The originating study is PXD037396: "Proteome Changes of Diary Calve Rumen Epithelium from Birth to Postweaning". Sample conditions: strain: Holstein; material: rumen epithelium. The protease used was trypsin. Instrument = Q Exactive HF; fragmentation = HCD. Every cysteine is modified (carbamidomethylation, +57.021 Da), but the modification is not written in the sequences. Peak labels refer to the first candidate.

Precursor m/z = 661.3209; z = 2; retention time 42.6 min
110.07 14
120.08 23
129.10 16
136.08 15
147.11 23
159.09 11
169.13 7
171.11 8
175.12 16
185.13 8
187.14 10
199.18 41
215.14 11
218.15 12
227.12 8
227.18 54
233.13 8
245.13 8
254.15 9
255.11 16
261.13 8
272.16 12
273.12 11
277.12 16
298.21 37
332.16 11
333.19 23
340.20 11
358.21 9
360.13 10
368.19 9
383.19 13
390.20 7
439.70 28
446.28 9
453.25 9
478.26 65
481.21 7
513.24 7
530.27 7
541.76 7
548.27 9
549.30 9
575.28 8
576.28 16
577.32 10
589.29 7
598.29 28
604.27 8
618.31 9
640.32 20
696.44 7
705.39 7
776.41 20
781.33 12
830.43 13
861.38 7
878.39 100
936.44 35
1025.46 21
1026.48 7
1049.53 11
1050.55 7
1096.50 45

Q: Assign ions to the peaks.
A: 147.11 y1+, 333.19 y2+, 446.28 y3+, 577.32 y4+, 705.39 y5+, 776.41 y6+, 936.44 y7+, 1049.53 y8+, 273.12 b4+, 129.10 y1-H2O+, 255.11 b4-H2O+, 368.19 b5-H2O+, 245.13 a4+, 159.09 imm(W)

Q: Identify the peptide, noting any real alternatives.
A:
1. GGGTLCAQMLWK 0.99

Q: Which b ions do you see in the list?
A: b4.

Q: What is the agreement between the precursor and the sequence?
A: The theoretical m/z is 661.3232, which gives an error of -3.5 ppm.